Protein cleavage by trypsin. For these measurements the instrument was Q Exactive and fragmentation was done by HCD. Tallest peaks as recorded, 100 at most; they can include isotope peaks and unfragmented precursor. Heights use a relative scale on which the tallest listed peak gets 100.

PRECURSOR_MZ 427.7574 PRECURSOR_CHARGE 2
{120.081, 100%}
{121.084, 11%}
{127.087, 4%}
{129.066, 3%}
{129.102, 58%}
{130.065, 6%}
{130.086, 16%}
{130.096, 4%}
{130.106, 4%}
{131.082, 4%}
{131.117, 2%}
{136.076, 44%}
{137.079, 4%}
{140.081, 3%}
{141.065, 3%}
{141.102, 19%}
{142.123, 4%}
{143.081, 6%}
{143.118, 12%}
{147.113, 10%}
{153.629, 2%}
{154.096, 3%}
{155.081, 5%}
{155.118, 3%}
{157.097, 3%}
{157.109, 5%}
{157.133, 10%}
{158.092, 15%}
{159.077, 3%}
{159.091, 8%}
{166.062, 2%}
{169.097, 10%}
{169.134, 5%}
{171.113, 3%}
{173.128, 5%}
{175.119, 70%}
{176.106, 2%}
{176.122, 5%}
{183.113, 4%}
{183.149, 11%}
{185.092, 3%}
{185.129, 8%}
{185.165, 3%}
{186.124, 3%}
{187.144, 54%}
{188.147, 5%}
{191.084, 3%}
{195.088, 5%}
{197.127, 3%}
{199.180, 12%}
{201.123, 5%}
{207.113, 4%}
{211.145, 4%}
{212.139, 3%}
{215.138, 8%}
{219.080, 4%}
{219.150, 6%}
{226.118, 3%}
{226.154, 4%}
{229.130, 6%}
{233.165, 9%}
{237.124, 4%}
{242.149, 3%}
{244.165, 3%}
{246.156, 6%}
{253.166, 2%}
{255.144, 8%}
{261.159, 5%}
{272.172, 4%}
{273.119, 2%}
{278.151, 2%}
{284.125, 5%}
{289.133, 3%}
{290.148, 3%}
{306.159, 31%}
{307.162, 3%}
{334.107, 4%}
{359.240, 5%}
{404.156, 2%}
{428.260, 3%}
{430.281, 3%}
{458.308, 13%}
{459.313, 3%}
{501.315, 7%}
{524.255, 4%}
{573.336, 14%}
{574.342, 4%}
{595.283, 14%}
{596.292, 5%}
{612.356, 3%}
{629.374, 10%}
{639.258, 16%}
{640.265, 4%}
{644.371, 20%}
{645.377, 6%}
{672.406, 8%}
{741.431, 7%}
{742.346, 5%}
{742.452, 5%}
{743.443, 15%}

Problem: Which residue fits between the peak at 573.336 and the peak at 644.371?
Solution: gap=71.035; residue=alanine (A); residue mass=71.037

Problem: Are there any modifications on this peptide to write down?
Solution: No, nothing to report.

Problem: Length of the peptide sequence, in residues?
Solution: Number of residues: 8.

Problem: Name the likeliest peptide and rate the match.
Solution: LPADVIAR (99%)

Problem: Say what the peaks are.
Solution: 157.11 -> y_1-H2O, 158.09 -> y_1-NH3, 175.12 -> y_1, 176.12 -> y_1 13C, 183.15 -> a_2, 211.15 -> b_2, 229.13 -> y_2-NH3, 246.16 -> y_2, 359.24 -> y_3, 458.31 -> y_4, 459.31 -> y_4 13C, 573.34 -> y_5, 574.34 -> y_5 13C, 644.37 -> y_6, 645.38 -> y_6 13C, 741.43 -> y_7

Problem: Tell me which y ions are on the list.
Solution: y1, y2, y3, y4, y5, y6 and y7.

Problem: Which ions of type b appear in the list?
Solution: b2.